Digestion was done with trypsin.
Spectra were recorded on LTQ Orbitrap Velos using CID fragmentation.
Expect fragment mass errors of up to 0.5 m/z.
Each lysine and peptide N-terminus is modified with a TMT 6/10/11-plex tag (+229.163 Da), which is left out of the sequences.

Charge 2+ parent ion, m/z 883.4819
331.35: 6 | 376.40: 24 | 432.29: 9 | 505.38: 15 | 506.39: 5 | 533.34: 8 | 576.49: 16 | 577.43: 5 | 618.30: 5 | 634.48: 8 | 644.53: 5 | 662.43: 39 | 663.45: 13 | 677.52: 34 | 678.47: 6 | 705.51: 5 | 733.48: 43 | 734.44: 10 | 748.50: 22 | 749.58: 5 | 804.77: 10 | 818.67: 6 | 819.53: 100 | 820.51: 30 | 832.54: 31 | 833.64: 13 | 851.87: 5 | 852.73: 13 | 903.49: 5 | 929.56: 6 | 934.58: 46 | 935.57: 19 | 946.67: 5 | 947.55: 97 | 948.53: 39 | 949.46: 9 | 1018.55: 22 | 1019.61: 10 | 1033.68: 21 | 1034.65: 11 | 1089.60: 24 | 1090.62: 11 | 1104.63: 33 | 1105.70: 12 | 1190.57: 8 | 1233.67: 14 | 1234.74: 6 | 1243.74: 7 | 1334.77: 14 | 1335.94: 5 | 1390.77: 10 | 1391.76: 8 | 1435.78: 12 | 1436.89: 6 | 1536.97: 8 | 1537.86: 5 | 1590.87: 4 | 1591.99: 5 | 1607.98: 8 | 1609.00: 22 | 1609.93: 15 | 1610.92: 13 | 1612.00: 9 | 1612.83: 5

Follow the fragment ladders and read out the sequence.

The precursor ion at m/z 883.4819 carries charge 2+, so its neutral mass is 1764.949 Da.

In the y series, reading runs from the C-terminus and begins at water plus a proton (19.018):
y1 376.40: +357.38 = K(+229.16)
y3 576.49: +200.09 = a gap consistent with A + E, or C + P, or L/I + S, or T + V
y4 677.52: +101.03 = T
y5 748.50: +70.98 = A
y6 819.53: +71.03 = A
y7 934.58: +115.05 = D
y8 1033.68: +99.10 = V
y9 1104.63: +70.95 = A
y10 1233.67: +129.04 = E
y11 1334.77: +101.10 = T
y12 1435.78: +101.01 = T
Last y -> MH+ (whole peptide): 330.18 = T with the terminal +229.16

Take a proton (1.007) as the start and read the b series from the N-terminus:
b1 331.35: +330.34 = T with the terminal +229.16
b2 432.29: +100.94 = T
b3 533.34: +101.05 = T
b4 662.43: +129.09 = E
b5 733.48: +71.05 = A
b6 832.54: +99.06 = V
b7 947.55: +115.01 = D
b8 1018.55: +71.00 = A
b9 1089.60: +71.05 = A
b10 1190.57: +100.97 = T
b12 1390.77: +200.20 = a gap consistent with A + E, or C + P, or L/I + S, or T + V
Last b ion to whole peptide (MH+, less water): 357.18 = K(+229.16)

Result: TTTEAVDAAT[gap 200.20]K, incomplete where a mass is shown.

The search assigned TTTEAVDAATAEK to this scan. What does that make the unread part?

Gap 200.20 -> AE (200.080)
Its calculated mass is 1764.951 Da, and the precursor gives 1764.949.

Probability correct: 99%
Assigned peaks: 376.40 is y1, 576.49 is y3, 677.52 is y4, 748.50 is y5, 819.53 is y6, 934.58 is y7, 1033.68 is y8, 1104.63 is y9, 1233.67 is y10, 1334.77 is y11, 1435.78 is y12, 331.35 is b1, 432.29 is b2, 533.34 is b3, 662.43 is b4, 733.48 is b5, 832.54 is b6, 947.55 is b7, 1018.55 is b8, 1089.60 is b9, 1190.57 is b10, 1390.77 is b12, 644.53 is b4-H2O, 929.56 is b7-H2O, 1243.74 is b11-H2O, 634.48 is a4, 705.51 is a5, 505.38 is y2 or a3, 577.43 is y3 M+1, 663.45 is b4 M+1, 678.47 is y4 M+1, 734.44 is b5 M+1, 749.58 is y5 M+1, 820.51 is y6 M+1, 833.64 is b6 M+1, 935.57 is y7 M+1, 948.53 is b7 M+1, 1019.61 is b8 M+1, 1034.65 is y8 M+1, 1090.62 is b9 M+1, 1105.70 is y9 M+1, 1234.74 is y10 M+1, 1335.94 is y11 M+1, 1391.76 is b12 M+1, 1436.89 is y12 M+1